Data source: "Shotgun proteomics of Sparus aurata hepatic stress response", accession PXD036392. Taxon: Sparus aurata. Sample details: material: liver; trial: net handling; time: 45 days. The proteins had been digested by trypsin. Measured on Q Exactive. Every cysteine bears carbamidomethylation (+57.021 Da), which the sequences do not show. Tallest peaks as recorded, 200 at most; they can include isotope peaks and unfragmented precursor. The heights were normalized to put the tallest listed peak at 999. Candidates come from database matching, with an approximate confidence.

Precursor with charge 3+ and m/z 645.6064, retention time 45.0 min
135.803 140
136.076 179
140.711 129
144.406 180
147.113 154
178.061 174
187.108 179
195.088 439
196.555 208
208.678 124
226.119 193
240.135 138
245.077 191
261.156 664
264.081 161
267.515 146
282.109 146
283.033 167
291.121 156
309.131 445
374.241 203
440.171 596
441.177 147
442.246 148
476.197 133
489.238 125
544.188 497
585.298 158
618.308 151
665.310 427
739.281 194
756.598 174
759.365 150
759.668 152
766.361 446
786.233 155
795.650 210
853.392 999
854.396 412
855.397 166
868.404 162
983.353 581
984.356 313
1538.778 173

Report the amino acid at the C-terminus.
K = lysine.

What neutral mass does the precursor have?
1933.797 Da; that is (m/z − 1.00728) times 3.

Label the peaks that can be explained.
m/z 147.11: y1+
m/z 187.11: internal VS
m/z 195.09: b2+
m/z 245.08: internal DE
m/z 261.16: y2+
m/z 291.12: b3-H2O+
m/z 309.13: b3+
m/z 374.24: y3+
m/z 440.17: b4+
m/z 441.18: b4+ isotope
m/z 544.19: internal PSDED
m/z 665.31: y5+
m/z 739.28: b7+
m/z 766.36: y6+
m/z 853.39: y7+
m/z 854.40: y7+ isotope
m/z 855.40: y7+ 2nd isotope
m/z 983.35: b9+
m/z 984.36: b9+ isotope

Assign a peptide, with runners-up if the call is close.
GHNMPSDEDVSTCMINK
Match probability: 0.99
Also possible: none

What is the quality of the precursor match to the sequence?
Error in ppm: +0.3 (calculated m/z 645.6062).